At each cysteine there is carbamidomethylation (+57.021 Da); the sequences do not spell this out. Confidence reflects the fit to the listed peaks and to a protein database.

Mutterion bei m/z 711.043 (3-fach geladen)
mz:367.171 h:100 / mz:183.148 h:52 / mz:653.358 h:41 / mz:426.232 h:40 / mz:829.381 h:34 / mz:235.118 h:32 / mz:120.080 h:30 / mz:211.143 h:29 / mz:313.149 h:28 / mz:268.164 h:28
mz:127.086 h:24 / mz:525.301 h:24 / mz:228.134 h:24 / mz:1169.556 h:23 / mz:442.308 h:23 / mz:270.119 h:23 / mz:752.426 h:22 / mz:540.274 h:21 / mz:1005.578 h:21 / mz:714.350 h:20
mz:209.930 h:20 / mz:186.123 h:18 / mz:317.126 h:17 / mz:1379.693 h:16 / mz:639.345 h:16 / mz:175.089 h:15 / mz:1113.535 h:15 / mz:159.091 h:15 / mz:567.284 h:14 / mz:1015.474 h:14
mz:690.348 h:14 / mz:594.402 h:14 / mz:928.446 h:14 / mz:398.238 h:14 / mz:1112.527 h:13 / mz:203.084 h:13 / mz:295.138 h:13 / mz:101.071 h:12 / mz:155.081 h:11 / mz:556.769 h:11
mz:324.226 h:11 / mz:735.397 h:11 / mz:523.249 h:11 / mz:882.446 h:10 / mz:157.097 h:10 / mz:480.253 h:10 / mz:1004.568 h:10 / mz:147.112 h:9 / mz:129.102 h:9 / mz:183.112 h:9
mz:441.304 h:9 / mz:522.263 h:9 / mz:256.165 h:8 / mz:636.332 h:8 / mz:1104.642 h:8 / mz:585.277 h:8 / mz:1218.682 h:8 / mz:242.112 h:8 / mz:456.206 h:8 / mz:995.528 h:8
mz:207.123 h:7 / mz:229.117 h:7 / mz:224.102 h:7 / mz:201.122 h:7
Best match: INPTNIVPIGPSVDFSLPHN (confident)
Mods: none; Explained intensity: 74%; Backbone bonds with an ion: 15 of 19; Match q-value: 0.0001; Peptide ends: one end was not made by the enzyme
Fragment matches: 270.12 -> y2, 367.17 -> y3, 480.25 -> y4, 567.28 -> y5, 714.35 -> y6, 829.38 -> y7, 928.45 -> y8, 1015.47 -> y9, 1112.53 -> y10, 556.77 -> y10²⁺, 1169.56 -> y11, 585.28 -> y11²⁺, 1379.69 -> y13, 690.35 -> y13²⁺, 228.13 -> b2, 426.23 -> b4, 540.27 -> b5, 653.36 -> b6, 752.43 -> b7, 522.26 -> b5-H2O, 523.25 -> b5-NH3, 636.33 -> b6-NH3, 735.40 -> b7-NH3, 398.24 -> a4, 127.09 -> internal-GP-CO, 155.08 -> internal-GP, 183.11 -> internal-SL-H2O, 183.15 -> internal-PI-CO, 201.12 -> internal-SL, 207.12 -> internal-PH-CO, 211.14 -> internal-PI, 224.10 -> internal-GPS-H2O, 235.12 -> internal-PH, 242.11 -> internal-GPS, 268.16 -> internal-PIG, 295.14 -> internal-NPT-H2O, 313.15 -> internal-NPT, 525.30 -> internal-PTNIV, 120.08 -> immonium F, 1113.54 -> y10 M+1

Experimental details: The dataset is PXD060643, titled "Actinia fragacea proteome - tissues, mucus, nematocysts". Material from Actinia fragacea was analysed. Conditions of this sample: extract: SDT buffer protein extract, trypsin digest. Protein cleavage by trypsin. Acquisition details: instrument Q Exactive HF, fragmentation HCD.